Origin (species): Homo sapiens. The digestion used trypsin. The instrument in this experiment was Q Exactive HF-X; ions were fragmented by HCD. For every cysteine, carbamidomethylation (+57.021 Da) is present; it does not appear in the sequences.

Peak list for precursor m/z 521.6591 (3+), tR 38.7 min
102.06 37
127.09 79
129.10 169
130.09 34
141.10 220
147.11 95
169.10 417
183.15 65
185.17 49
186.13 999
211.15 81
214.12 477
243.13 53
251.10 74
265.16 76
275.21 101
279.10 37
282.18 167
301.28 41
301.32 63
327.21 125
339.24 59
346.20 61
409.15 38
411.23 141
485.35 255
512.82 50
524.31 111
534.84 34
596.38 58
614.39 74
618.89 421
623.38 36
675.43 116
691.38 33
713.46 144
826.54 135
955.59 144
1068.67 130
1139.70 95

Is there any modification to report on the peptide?
No.

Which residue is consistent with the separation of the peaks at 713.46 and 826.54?
Spacing 113.08 -> leucine or isoleucine (L/I), residue mass 113.08.

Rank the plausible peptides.
NVIPALELVEPIKK
ID confidence: very strong, 99%
Not ruled out: none found

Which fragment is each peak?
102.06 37 imm E
127.09 79 ?
129.10 169 y1-H2O
130.09 34 y1-NH3
141.10 220 internal PA-CO
147.11 95 y1
169.10 417 internal PA
183.15 65 internal IP-CO
185.17 49 ?
186.13 999 a2
211.15 81 internal IP
214.12 477 b2
243.13 53 internal LE
251.10 74 ?
265.16 76 ?
275.21 101 y2
279.10 37 ?
282.18 167 internal IPA
301.28 41 ?
301.32 63 ?
327.21 125 b3
339.24 59 internal PIK
346.20 61 ?
409.15 38 ?
411.23 141 internal PALE
485.35 255 y4
512.82 50 ?
524.31 111 internal PALEL
534.84 34 y9²⁺
596.38 58 y5-H2O
614.39 74 y5
618.89 421 y11²⁺
623.38 36 internal PALELV
675.43 116 y12²⁺
691.38 33 ?
713.46 144 y6
826.54 135 y7
955.59 144 y8
1068.67 130 y9
1139.70 95 y10

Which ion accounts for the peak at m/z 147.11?
At m/z 147.11: y1, corresponding to the last residue (K), charge 1+.

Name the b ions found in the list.
b2 and b3.

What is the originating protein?
Prosaposin (PSAP, P07602), residues 291 to 304.

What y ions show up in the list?
y1, y2, y4, y5, y6, y7, y8, y9, y10, y11 and y12.